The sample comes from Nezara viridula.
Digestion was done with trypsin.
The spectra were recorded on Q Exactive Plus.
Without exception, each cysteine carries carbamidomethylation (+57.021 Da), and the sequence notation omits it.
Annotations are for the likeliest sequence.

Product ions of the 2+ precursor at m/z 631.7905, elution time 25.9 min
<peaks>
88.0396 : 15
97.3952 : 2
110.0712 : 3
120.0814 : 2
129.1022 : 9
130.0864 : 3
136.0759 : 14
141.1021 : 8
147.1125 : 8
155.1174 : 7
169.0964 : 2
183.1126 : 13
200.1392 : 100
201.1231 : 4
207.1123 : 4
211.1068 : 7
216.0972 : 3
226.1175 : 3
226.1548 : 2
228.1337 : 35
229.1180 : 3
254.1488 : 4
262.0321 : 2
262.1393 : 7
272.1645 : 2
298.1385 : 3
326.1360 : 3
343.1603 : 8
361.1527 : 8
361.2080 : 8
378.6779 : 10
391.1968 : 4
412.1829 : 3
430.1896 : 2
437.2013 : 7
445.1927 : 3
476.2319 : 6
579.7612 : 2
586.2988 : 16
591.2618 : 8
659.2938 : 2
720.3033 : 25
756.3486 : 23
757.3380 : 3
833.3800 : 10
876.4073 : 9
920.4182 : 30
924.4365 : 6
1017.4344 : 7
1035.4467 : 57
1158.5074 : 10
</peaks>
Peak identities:
88.0396  imm(D)
129.1022  y1-H2O
130.0864  y1-NH3
147.1125  y1
183.1126  internal SI-H2O
200.1392  a2
201.1231  internal SI
211.1068  b2-NH3
228.1337  b2
229.1180  internal LD
262.1393  y2
326.1360  b3-NH3
343.1603  b3
361.2080  y3
412.1829  b4-H2O
430.1896  b4
445.1927  internal DSIE
476.2319  y4
591.2618  y5
720.3033  y6
833.3800  y7
920.4182  y8
1017.4344  y9-H2O
1035.4467  y9
Peptide call: NLDSIEDDVDK - 0.99
PTMs: none; Mass error: -0.7 ppm; Share of listed intensity explained: 70%; Cleavages seen: 9 of 10; From protein: Laminin subunit alpha (NEZAVI_LOCUS2891, A0A9P0GY12); Organism: Nezara viridula; Precursor neutral mass: 1261.566 Da